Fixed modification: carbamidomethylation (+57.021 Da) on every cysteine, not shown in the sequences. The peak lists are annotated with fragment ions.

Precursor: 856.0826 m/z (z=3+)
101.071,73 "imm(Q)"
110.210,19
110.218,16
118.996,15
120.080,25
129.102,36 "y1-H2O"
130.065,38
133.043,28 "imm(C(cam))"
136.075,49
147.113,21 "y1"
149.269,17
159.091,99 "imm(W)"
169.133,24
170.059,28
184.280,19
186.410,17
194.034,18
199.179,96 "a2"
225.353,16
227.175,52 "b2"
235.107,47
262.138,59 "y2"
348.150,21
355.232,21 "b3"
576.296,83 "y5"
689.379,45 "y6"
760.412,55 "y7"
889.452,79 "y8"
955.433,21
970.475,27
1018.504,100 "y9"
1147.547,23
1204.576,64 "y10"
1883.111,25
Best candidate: LIQPHVQASNNCWEEAISQVDK
Probability correct: 90%
Calculated monoisotopic mass: 2565.2282 Da; Error: -0.9 ppm; Intensity explained: 66%; Bond coverage: 10 of 21; Protein match: Vezatin (VEZT, Q9HBM0); Position in protein: 477-498; Observed mass: 2565.226 Da; Order taken from the database: P4-C12, S18-V20

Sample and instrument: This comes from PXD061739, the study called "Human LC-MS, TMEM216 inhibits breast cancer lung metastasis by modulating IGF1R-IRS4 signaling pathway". Taxon: Homo sapiens. Anti-Flag affinity purification from Flag-TMEM216 293FT cell extracts, SDS-PAGE with Coomassie staining, band excision, trypsin digestion, nanoLC-MS/MS on Q Exactive, MASCOT search. Experimental condition: strain: 293FT; material: cells; genotype: Flag-TMEM216 expression; treatment: Flag pull-down, bait TMEM216; extract: anti-Flag affinity eluate, SDS-PAGE gel band. Proteins were subjected to digestion with trypsin. Instrument and fragmentation method: Q Exactive, HCD.